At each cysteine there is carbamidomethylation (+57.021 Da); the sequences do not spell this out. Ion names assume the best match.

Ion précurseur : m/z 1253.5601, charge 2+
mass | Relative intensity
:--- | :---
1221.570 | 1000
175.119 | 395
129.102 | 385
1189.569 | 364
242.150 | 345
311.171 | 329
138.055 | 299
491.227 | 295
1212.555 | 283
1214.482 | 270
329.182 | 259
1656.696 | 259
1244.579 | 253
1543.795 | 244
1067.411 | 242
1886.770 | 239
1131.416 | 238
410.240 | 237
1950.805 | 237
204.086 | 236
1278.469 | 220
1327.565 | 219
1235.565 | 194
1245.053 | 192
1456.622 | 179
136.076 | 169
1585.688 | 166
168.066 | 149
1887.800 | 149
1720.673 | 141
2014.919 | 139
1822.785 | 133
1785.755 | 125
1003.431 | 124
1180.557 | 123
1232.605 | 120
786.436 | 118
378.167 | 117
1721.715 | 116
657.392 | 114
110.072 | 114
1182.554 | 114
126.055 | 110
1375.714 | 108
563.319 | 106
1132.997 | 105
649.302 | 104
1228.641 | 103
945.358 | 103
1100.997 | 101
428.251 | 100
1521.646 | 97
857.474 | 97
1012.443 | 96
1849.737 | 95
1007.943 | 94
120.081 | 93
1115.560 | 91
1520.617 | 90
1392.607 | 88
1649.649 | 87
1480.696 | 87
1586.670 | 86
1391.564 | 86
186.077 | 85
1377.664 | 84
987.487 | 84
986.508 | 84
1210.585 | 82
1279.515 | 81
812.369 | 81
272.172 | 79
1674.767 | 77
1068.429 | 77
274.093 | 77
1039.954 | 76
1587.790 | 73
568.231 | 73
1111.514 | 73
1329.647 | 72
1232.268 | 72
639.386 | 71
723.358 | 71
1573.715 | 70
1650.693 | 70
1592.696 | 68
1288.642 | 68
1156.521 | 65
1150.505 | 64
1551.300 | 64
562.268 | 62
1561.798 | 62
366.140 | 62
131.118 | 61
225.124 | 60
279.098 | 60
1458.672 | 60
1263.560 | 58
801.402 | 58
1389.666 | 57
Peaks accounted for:
175.119 y1 +R
568.231 y4 +M[Oxidation]MD
945.358 y7 +TM[Oxidation]E
1131.416 y9 +GE
1278.469 y10 +F
1391.564 y11 +L
1520.617 y12 +E
1649.649 y13 +E
1720.673 y14 +A
1849.737 y15 +E
1950.805 y16 +T
1039.954 y17²⁺ +K
1132.997 y19²⁺ +SV
242.150 b2 +IQ
329.182 b3 +S
428.251 b4 +V
657.392 b6 +KT
786.436 b7 +E
857.474 b8 +A
986.508 b9 +E
1115.560 b10 +E
1228.641 b11 +L
1375.714 b12 +F
1561.798 b14 +GE
1067.411 y9-CH4SO
1214.482 y10-CH4SO
1327.565 y11-CH4SO
1656.696 y14-CH4SO
1886.770 y16-CH4SO
1007.943 y17-CH4SO²⁺
1100.997 y19-CH4SO²⁺
225.124 b2-NH3
311.171 b3-H2O
410.240 b4-H2O
639.386 b6-H2O
1221.570 precursor-CH4SO²⁺
1245.053 precursor-NH3²⁺
120.081 imm F
Call: IQSVKTEAEELFGETM[Oxidation]EM[Oxidation]MDR
Conf.: 50%
Other candidates: IQSVKTEAEELFGETM[Oxidation]EMM[Oxidation]DR [40%]; IQSVKTEAEELFGETMEM[Oxidation]M[Oxidation]DR [10%]
The peaks do not settle the modification site.
Species: Homo sapiens

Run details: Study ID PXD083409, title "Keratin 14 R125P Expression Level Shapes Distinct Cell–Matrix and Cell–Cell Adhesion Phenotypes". Material from Homo sapiens was analysed. Sample details: material: integrin adhesion complexes from keratinocytes; time: 72 h culture; extract: DTBP-crosslinked integrin adhesion complex isolation, in-gel trypsin digestion. Digest: trypsin. Measurements were performed with Q Exactive HF as the instrument.